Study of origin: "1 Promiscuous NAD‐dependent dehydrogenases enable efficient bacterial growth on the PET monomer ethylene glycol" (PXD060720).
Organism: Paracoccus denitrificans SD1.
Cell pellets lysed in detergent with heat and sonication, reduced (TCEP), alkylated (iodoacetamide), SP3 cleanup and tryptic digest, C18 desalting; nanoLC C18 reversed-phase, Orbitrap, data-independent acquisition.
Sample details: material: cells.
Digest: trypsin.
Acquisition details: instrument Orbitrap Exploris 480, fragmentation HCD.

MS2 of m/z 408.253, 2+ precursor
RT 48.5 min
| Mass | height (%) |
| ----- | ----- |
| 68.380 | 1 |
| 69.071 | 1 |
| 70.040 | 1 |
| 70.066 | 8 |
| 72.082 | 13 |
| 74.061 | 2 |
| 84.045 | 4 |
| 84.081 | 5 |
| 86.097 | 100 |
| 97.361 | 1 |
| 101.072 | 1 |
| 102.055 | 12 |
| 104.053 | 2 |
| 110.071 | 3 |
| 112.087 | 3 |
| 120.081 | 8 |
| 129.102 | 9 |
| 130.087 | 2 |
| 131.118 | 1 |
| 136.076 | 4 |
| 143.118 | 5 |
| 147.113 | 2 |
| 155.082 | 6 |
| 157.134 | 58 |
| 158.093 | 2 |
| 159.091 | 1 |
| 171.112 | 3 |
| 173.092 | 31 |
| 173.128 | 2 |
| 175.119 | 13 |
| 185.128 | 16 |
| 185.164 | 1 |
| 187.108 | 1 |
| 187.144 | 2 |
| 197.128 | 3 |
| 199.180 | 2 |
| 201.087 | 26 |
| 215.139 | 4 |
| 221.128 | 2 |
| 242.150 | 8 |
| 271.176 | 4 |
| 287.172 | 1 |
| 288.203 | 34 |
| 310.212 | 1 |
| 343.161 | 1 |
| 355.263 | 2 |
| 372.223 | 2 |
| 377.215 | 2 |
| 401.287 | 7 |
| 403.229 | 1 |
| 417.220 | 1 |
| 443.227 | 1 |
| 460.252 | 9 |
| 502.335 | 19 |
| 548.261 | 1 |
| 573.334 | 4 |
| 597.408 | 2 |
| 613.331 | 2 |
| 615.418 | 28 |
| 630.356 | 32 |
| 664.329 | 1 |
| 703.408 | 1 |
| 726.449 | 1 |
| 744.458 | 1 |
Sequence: AELTLLR
How sure: almost certain
Modifications: none
Chemical formula: C36H66N10O11
Calculated mass: 814.4913 Da
Matched intensity: 56%
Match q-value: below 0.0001
Protein: Capsule polysaccharide biosynthesis (Pden_3555, A1B7Y1)
Precursor neutral mass: 814.491 Da
Ion assignments: 74.061 (T immonium), 84.045 (E-H2O immonium), 86.097 (L/I immonium), 102.055 (E immonium), 112.087 (R-NH3 immonium), 158.093 (y1-NH3), 173.092 (a2), 175.119 (y1), 187.144 (internal LT-CO), 197.128 (internal LT-H2O), 201.087 (b2), 215.139 (internal LT), 271.176 (y2-NH3), 288.203 (y2), 401.287 (y3), 502.335 (y4), 597.408 (y5-H2O), 615.418 (y5), 726.449 (y6-H2O), 744.458 (y6)